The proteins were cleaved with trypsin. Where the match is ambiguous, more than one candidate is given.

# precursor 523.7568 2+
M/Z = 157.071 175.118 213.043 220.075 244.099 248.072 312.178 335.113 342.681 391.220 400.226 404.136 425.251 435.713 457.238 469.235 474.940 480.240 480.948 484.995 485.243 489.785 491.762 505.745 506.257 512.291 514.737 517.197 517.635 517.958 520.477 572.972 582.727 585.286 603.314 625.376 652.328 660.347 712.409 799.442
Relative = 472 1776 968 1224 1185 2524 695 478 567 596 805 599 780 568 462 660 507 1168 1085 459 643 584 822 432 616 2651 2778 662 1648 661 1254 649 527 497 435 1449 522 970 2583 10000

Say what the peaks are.
y7 799.442
y4 512.291
y6 712.409
b2 248.072
y1 175.118
y5 625.376
a2 220.075
y8²⁺ 480.240
y7²⁺ 400.226
y2 312.178
y7-H2O²⁺ 391.220

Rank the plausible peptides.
{"SC[Carbamidomethyl]SSLSLHR": "99%"}